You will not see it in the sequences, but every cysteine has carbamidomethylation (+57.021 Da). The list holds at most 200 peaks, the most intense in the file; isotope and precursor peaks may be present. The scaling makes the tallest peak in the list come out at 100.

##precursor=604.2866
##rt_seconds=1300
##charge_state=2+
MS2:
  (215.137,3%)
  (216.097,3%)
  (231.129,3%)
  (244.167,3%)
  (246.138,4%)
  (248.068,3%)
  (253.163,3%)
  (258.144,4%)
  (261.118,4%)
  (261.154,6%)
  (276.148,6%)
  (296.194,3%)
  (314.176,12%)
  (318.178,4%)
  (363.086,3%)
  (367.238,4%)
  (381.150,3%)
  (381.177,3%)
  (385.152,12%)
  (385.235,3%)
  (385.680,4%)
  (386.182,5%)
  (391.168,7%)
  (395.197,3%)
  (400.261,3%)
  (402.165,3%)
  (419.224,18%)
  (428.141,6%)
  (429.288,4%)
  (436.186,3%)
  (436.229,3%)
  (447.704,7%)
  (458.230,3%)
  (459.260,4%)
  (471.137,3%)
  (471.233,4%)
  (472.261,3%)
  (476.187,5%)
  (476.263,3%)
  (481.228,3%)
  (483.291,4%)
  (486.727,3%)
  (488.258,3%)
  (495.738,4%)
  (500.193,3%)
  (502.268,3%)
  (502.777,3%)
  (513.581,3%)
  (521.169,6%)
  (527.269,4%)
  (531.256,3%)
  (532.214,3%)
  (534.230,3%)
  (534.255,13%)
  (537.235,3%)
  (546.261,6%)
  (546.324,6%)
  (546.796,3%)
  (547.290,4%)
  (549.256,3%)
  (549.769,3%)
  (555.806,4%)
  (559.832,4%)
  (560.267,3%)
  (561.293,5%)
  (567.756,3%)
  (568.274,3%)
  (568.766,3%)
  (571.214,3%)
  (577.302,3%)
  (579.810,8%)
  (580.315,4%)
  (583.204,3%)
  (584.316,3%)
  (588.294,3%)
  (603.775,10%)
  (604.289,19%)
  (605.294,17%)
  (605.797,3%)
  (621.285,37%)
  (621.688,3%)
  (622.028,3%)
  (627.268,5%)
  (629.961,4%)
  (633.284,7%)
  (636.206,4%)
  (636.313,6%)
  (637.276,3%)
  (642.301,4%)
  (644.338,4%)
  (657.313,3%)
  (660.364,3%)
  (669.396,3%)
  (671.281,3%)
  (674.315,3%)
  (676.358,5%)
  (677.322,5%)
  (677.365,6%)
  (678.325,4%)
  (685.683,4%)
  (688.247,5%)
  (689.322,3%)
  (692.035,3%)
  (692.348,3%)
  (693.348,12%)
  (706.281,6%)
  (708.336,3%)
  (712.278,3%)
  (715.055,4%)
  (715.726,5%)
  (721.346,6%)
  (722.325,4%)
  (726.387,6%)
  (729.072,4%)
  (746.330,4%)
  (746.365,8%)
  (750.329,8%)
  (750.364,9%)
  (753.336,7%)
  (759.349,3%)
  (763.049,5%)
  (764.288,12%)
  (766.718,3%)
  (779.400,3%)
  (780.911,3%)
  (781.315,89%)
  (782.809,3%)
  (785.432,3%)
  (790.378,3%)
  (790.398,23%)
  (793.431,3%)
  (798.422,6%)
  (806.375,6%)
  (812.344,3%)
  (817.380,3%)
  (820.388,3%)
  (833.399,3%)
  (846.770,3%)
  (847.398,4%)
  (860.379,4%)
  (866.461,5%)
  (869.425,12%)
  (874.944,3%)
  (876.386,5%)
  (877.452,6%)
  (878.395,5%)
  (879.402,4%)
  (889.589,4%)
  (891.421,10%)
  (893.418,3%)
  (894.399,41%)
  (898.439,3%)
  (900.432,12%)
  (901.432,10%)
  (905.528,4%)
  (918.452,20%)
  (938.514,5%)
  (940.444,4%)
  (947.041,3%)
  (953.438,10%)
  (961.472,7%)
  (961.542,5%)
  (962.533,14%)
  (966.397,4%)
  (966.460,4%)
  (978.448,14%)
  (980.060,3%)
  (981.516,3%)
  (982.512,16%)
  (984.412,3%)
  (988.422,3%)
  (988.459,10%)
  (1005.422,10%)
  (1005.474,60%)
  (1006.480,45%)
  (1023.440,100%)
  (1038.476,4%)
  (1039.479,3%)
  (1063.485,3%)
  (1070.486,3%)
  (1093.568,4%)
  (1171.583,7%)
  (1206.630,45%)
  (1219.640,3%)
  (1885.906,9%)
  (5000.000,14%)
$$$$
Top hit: AIELCSDTGNK 0.99
Mods: only the fixed ones
Chemical formula: C48H82N14O20S
Theoretical neutral mass: 1206.5551 Da
Explained intensity: 28%
Backbone bonds with an ion: 9 of 10
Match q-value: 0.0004
Ion assignments: 1023.44 [y9+], 781.32 [y7+], 894.40 [y8+], 621.29 [y6+], 604.29 [prec++], 419.22 [y4+], 534.26 [y5+], 314.18 [b3+], 764.29 [y7-NH3+], 1005.42 [y9-H2O+], 447.70 [y8++], 261.15 [y2+], 876.39 [y8-H2O+], 318.18 [y3+], 674.32 [b6+], 568.77 [y10++]

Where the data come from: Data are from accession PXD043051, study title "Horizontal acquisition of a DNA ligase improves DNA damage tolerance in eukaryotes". Sampled organism(s): Adineta vaga. Soluble protein extraction by Dounce lysis, dialysis, FASP tryptic digestion, nanoUHPLC (C18 25 cm) on timsTOF Pro (Bruker) nanoLC-MS/MS. The sample: material: whole animal soluble protein extract. Digest: trypsin. Instrument used: timsTOF Pro.